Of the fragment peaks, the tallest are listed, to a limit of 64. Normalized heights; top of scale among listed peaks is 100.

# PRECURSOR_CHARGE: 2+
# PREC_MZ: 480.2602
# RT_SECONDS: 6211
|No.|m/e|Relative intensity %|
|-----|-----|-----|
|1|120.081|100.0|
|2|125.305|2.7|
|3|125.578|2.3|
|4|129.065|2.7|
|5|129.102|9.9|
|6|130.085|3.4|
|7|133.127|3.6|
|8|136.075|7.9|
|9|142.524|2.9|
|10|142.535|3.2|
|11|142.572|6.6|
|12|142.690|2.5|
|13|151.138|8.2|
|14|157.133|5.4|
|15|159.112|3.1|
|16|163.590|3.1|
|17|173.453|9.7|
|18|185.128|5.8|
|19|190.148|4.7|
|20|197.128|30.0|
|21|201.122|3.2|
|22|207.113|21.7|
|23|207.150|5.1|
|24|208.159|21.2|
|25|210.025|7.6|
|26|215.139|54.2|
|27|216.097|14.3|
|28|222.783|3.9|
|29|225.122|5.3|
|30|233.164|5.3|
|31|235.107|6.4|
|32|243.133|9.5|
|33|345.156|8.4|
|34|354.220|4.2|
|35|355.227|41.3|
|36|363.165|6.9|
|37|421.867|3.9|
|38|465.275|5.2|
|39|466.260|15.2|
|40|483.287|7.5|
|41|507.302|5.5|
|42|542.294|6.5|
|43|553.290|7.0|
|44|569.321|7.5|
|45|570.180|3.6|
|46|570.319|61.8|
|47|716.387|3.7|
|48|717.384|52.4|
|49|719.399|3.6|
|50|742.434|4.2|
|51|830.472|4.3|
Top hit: ELFSQFGK[Label:2H(4)] 99%
Formula: C45H62[2H]4N10O13; Error: -0.4 ppm; Intensity explained: 73%; Source protein: Polyadenylate-binding protein 4 (PABPC4, Q13310); Position in protein: 209-216; Species: Homo sapiens; Precursor neutral mass: 958.506 Da; Stretches of unproven order: none
Matched peaks: imm. F (120.081) | y1-H2O (133.127) | y1 (151.138) | y2-H2O (190.148) | FS-CO internal (207.113) | y2 (208.159) | a2 (215.139) | SQ internal (216.097) | b2-H2O (225.122) | FS internal (235.107) | b2 (243.133) | FSQ-H2O internal (345.156) | y3 (355.227) | FSQ internal (363.165) | y4-H2O (465.275) | y4-NH3 (466.260) | y4 (483.287) | y5-NH3 (553.290) | y5 (570.319) | y6 (717.384) | y7 (830.472)

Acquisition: Biological source: Homo sapiens. Experimental condition: strain: HEK293T; material: cells; extract: FLAG pull-down of PP7-tagged RNA. Proteolysis was carried out with trypsin. Fragmentation by HCD; spectra measured on Orbitrap Fusion.